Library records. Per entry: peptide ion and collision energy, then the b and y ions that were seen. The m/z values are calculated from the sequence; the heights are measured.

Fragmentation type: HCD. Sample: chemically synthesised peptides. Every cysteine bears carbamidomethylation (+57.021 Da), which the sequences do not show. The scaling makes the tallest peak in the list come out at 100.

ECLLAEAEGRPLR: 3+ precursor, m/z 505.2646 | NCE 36
[
499.77[100] "y(9)²⁺"
556.31[93] "y(10)²⁺"
612.86[60] "y(11)²⁺"
399.73[26] "y(7)²⁺"
464.25[23] "y(8)²⁺"
299.69[23] "y(5)²⁺"
175.12[19] "y(1)"
290.08[15] "b(2)"
385.26[15] "y(3)"
692.87[6] "y(12)²⁺"
998.54[3] "y(9)"
598.38[3] "y(5)"
927.50[3] "y(8)"
364.21[3] "y(6)²⁺"
798.46[2] "y(7)"
403.16[2] "b(3)"
193.13[1] "y(3)²⁺"
]

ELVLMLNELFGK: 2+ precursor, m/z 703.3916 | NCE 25
[
951.50[100] "y(8)"
1064.58[95] "y(9)"
820.46[79] "y(7)"
243.13[59] "b(2)"
342.20[47] "b(3)"
707.37[44] "y(6)"
1163.65[33] "y(10)"
204.13[23] "y(2)"
351.20[22] "y(3)"
455.29[17] "b(4)"
582.33[13] "y(10)²⁺"
586.33[11] "b(5)"
532.79[10] "y(9)²⁺"
464.29[7] "y(4)"
593.33[6] "y(5)"
699.41[6] "b(6)"
1055.58[5] "b(9)"
942.50[4] "b(8)"
476.25[3] "y(8)²⁺"
147.11[2] "y(1)"
1202.65[2] "b(10)"
813.45[2] "b(7)"
638.87[1] "y(11)²⁺"
1259.67[1] "b(11)"
]

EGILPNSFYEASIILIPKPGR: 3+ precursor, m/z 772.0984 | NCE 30
[
554.34[100] "y(5)"
951.53[84] "y(17)²⁺"
300.16[62] "b(3)"
187.07[26] "b(2)"
893.59[25] "y(8)"
780.51[22] "y(7)"
667.42[21] "y(6)"
329.19[14] "y(3)"
1093.71[13] "y(10)"
1164.75[10] "y(11)"
845.98[10] "y(15)²⁺"
1008.07[9] "y(18)²⁺"
728.93[9] "y(13)²⁺"
1293.79[8] "y(12)"
903.00[8] "y(16)²⁺"
413.24[7] "b(4)"
1456.85[6] "y(13)"
1006.68[6] "y(9)"
802.46[5] "y(14)²⁺"
277.67[4] "y(5)²⁺"
647.40[3] "y(12)²⁺"
447.30[3] "y(8)²⁺"
457.29[1] "y(4)"
582.88[1] "y(11)²⁺"
334.22[1] "y(6)²⁺"
1603.92[1] "y(14)"
175.12[1] "y(1)"
]

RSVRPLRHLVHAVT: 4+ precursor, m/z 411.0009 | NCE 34
[
451.28[100] "b(11)³⁺"
110.07[28] "imm H"
474.96[23] "b(12)³⁺"
405.59[23] "b(10)³⁺"
607.88[14] "b(10)²⁺"
120.07[11] "y(1)"
372.57[8] "b(9)³⁺"
558.35[5] "b(9)²⁺"
250.16[4] "b(4)²⁺"
676.41[4] "b(11)²⁺"
219.13[3] "y(2)"
433.28[2] "b(7)²⁺"
501.81[2] "b(8)²⁺"
334.87[2] "b(8)³⁺"
499.31[1] "b(4)"
507.98[1] "b(13)³⁺"
343.21[1] "b(3)"
]

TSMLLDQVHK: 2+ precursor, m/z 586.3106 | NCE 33
[
739.41[100] "y(6)"
852.49[72] "y(7)"
284.17[59] "y(2)"
626.33[58] "y(5)"
189.09[41] "b(2)"
983.53[34] "y(8)"
320.13[27] "b(3)"
511.30[18] "y(4)"
147.11[17] "y(1)"
383.24[13] "y(3)"
433.21[11] "b(4)"
426.75[11] "y(7)²⁺"
492.27[11] "y(8)²⁺"
535.79[9] "y(9)²⁺"
1070.57[6] "y(9)"
370.21[5] "y(6)²⁺"
1025.51[2] "b(9)"
546.30[2] "b(5)"
888.45[2] "b(8)"
313.67[1] "y(5)²⁺"
]

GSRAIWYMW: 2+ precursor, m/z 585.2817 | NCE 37
[
834.43[100] "b(7)"
205.10[93] "y(1)"
671.36[71] "b(6)"
965.47[34] "b(8)"
485.28[29] "b(5)"
336.14[28] "y(2)"
301.16[15] "b(3)"
372.20[12] "b(4)"
417.72[4] "b(7)²⁺"
336.18[3] "b(6)²⁺"
]

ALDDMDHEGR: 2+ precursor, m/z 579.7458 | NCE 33
[
974.36[100] "y(8)"
487.69[59] "y(8)²⁺"
498.24[55] "y(4)"
544.23[39] "y(9)²⁺"
185.13[37] "b(2)"
613.27[37] "y(5)"
859.34[33] "y(7)"
744.31[33] "y(6)"
430.17[28] "y(7)²⁺"
232.14[27] "y(2)"
361.18[18] "y(3)"
372.66[15] "y(6)²⁺"
415.18[12] "b(4)"
300.16[11] "b(3)"
175.12[5] "y(1)"
307.14[4] "y(5)²⁺"
927.35[3] "b(8)"
798.31[3] "b(7)"
1087.45[3] "y(9)"
984.37[2] "b(9)"
661.25[2] "b(6)"
492.69[2] "b(9)²⁺"
546.22[1] "b(5)"
]

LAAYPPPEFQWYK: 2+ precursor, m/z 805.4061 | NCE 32
[
1191.58[100] "y(9)"
256.17[67] "b(3)"
547.77[59] "y(8)²⁺"
1094.53[55] "y(8)"
185.13[52] "b(2)"
596.30[50] "y(9)²⁺"
997.48[32] "y(7)"
499.24[13] "y(7)²⁺"
771.38[8] "y(5)"
147.11[8] "y(1)"
496.26[4] "y(3)"
310.18[4] "y(2)"
900.43[4] "y(6)"
419.23[3] "b(4)"
624.31[3] "y(4)"
1354.65[2] "y(10)"
516.28[1] "b(5)"
1425.68[1] "y(11)"
677.83[1] "y(10)²⁺"
]

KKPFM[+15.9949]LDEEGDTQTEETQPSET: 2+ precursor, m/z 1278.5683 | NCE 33
[
433.19[100] "y(4)"
947.92[14] "b(16)²⁺"
1062.48[11] "b(18)²⁺"
883.40[9] "b(15)²⁺"
336.14[8] "y(3)"
257.20[8] "b(2)"
561.25[6] "y(5)"
249.11[5] "y(2)"
998.45[5] "b(17)²⁺"
768.36[5] "b(13)²⁺"
1134.55[5] "b(9)"
1306.60[5] "b(11)"
818.88[4] "b(14)²⁺"
1005.51[3] "b(8)"
761.44[3] "b(6)"
1407.65[2] "b(12)"
662.30[2] "y(6)"
501.32[2] "b(4)"
120.07[2] "y(1)"
]

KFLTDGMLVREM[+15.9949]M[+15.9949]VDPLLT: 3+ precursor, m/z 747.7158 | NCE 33
[
899.93[100] "b(15)²⁺"
1005.00[39] "b(17)²⁺"
233.15[39] "y(2)"
120.07[35] "y(1)"
793.39[26] "b(7)"
792.88[18] "b(13)²⁺"
842.42[17] "b(14)²⁺"
605.33[17] "b(5)"
719.37[12] "b(12)²⁺"
948.46[12] "b(16)²⁺"
581.33[9] "b(10)²⁺"
906.48[8] "b(8)"
389.25[7] "b(3)"
645.85[6] "b(11)²⁺"
276.17[5] "b(2)"
443.29[4] "y(4)"
490.30[3] "b(4)"
]